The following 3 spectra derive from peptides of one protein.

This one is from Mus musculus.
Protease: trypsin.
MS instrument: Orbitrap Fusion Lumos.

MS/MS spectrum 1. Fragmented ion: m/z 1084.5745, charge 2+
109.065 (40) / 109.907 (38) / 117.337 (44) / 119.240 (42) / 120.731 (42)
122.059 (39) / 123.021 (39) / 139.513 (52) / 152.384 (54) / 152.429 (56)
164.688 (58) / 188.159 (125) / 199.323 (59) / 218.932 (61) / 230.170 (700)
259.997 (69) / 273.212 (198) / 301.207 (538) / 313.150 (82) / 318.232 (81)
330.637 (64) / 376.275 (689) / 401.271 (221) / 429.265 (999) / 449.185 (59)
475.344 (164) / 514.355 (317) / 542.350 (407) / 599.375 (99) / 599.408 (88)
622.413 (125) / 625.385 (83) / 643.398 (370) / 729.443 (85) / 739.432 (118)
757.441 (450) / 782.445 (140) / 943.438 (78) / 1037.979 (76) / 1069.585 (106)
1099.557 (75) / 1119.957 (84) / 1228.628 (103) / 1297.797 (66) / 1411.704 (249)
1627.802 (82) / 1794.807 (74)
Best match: [+229.1629]-AQITNPSGASTEC[+57.0215]FVK[+229.1629]
Posterior probability: 0.99
Matched peaks: y1 at 376.275; y2 at 475.344; y3 at 622.413; y4 at 782.445; y7 at 1099.557; y11 at 1411.704; b1 at 301.207; b2 at 429.265; b3 at 542.350; b4 at 643.398; b5 at 757.441; b9 at 1069.585; b4-H2O at 625.385; b5-H2O at 739.432; a1 at 273.212; a2 at 401.271; a3 at 514.355; a5 at 729.443; internal TNP at 313.150; intact tag at 230.170

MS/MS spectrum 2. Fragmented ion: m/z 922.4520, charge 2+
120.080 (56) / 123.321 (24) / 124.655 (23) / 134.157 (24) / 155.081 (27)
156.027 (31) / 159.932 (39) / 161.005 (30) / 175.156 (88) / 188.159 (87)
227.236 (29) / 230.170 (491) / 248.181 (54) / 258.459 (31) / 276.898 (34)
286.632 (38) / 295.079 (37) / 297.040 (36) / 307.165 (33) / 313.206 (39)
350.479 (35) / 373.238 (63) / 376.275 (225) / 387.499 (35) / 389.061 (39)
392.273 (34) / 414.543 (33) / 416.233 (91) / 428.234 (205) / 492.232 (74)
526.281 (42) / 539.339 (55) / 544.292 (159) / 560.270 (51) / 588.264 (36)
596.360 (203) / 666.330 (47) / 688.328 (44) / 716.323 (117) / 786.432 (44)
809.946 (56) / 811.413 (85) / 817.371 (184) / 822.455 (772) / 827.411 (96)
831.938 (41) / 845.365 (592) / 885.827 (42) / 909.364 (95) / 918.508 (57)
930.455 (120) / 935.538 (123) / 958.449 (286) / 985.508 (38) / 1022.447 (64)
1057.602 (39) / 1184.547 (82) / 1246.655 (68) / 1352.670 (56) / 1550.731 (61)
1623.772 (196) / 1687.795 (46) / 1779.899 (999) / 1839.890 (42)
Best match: [+229.1629]-M[+15.9949]DC[+57.0215]QEIPEGYK[+229.1629]
Posterior probability: 0.99
Matched peaks: y1 at 376.275; y2 at 539.339; y3 at 596.360; y5 at 822.455; y6 at 935.538; y9 at 1352.670; b2 at 492.232; b5 at 909.364; b6 at 1022.447; y6-NH3 at 918.508; b2-CH4SO at 428.234; b3-CH4SO at 588.264; b4-CH4SO at 716.323; b5-CH4SO at 845.365; b6-CH4SO at 958.449; b8-CH4SO at 1184.547; intact tag at 230.170

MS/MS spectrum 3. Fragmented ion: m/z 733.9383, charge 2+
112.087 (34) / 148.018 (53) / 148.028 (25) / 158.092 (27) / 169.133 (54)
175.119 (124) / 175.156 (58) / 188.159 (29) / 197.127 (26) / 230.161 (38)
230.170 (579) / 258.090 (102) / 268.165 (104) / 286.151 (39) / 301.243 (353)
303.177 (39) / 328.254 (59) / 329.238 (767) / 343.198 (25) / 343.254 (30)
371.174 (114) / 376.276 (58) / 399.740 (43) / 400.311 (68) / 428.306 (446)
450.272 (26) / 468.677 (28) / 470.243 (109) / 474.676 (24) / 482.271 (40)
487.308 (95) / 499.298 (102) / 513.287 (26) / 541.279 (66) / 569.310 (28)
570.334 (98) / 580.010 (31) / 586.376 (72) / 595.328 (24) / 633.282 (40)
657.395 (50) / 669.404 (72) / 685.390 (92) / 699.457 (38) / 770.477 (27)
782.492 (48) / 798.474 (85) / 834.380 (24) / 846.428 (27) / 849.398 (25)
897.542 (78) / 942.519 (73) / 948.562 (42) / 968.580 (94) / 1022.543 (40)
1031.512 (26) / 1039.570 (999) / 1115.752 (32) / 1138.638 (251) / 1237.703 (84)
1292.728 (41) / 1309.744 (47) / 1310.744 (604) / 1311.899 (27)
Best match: [+229.1629]-VVPC[+57.0215]LVAPVAGR
Posterior probability: 0.99
Matched peaks: y1 at 175.119; y3 at 303.177; y5 at 499.298; y6 at 570.334; y7 at 669.404; y8 at 782.492; y9 at 942.519; y10 at 1039.570; y11 at 1138.638; b1 at 329.238; b2 at 428.306; b4 at 685.390; b5 at 798.474; b6 at 897.542; b7 at 968.580; y1-NH3 at 158.092; y3-NH3 at 286.151; y5-NH3 at 482.271; y10-NH3 at 1022.543; a1 at 301.243; a2 at 400.311; a4 at 657.395; a5 at 770.477; internal VP-CO at 169.133; internal VP at 197.127; internal PC[+57.0215] at 258.090; internal VAP at 268.165; internal PC[+57.0215]L at 371.174; internal VPC[+57.0215]L at 470.243; internal PC[+57.0215]LVA at 541.279; immonium R-NH3 at 112.087; intact tag at 230.170

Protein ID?
Filamin-B (Flnb, Q80X90).